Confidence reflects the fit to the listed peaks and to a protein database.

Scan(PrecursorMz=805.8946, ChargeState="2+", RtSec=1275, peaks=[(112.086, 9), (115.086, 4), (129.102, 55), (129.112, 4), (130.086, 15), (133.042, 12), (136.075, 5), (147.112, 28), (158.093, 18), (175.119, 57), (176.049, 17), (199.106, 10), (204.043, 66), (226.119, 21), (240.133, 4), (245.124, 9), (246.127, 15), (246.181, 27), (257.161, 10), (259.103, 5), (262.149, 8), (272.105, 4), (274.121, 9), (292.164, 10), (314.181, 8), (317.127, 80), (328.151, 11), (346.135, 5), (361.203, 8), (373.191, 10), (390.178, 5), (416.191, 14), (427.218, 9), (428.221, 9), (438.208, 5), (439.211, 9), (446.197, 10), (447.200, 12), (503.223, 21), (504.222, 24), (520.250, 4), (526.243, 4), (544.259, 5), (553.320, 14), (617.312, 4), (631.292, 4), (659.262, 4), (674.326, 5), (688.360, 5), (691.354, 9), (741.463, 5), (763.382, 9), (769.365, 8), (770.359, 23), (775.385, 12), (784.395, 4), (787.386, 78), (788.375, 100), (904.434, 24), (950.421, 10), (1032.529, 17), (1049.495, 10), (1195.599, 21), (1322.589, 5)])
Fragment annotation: 129.102: y(1)-H2O, 130.086: y(1)-NH3, 133.042: Imm-C(cam), 136.075: Imm-Y, 147.112: y(1), 176.049: a(1), 204.043: b(1), 246.181: y(2), 317.127: b(2), 361.203: y(3), 416.191: b(3), 526.243: b(8)^2+, 688.360: y(6), 904.434: y(8), 1032.529: y(9), 1195.599: y(10)
ID: (+43.01)-C(+57.02)LVYKTDQAQDVK [99%]
PTMs: carbamylation on the N-terminus and carbamidomethylation on C1; Calculated monoisotopic mass: 1609.7770 Da; Precursor error: -1.5 ppm; Explained intensity: 38%

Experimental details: The specimen is from Homo sapiens. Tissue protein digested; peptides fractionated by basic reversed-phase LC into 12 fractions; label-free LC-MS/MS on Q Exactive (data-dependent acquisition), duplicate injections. The sample: material: lung tissue; clinical group: lung squamous cell carcinoma tumor; method: label-free LC-MS/MS, Q Exactive, basic reversed-phase fractionation; fraction: bRPLC fraction 04. The peptide ions were fragmented by HCD.